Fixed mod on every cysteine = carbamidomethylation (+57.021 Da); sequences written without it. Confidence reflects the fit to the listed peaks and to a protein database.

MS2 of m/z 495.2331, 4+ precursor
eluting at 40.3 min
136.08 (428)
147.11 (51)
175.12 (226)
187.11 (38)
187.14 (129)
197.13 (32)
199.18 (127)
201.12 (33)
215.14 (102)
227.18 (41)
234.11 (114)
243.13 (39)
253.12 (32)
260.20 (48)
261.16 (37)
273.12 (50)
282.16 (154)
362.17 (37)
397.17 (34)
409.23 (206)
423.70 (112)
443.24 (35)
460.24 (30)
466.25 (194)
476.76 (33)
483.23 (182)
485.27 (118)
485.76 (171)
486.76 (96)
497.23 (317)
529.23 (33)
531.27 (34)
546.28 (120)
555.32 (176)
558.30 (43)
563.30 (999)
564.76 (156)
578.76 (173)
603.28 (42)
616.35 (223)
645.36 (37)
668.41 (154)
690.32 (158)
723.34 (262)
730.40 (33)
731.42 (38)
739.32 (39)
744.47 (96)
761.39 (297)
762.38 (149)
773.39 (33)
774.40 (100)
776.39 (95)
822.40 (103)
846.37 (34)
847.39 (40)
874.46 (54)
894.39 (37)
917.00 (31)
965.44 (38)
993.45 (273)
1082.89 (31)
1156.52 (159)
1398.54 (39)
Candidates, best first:
  VTHAHNEGFYVCPGPHR (confidence 99%)
Calculated monoisotopic mass: 1976.9064 Da
Precursor error: -1.6 ppm
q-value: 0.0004
Observed mass: 1976.903 Da
Order not fixed by the main ion series: V1-T2, H3-H5, N6-G8, P15-H16
Fragment annotation: {"y5": 563.30, "Y immonium": 136.08, "b9^2+": 497.23, "b9": 993.45, "y6": 723.34, "y1": 175.12, "y3": 409.23, "y4": 466.25, "b10^2+": 578.76, "b10": 1156.52, "y5^2+": 282.16, "b5": 546.28, "b8^2+": 423.70, "y7": 822.40, "y6^2+": 362.17, "b2": 201.12}

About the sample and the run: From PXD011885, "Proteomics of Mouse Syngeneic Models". The sample was obtained from Mus musculus. Recorded for this sample: strain: CT26; tumor type: colorectal cancer; extract: membrane-enriched fraction. The proteins underwent trypsin digestion. Recorded with HCD fragmentation (instrument: Q Exactive).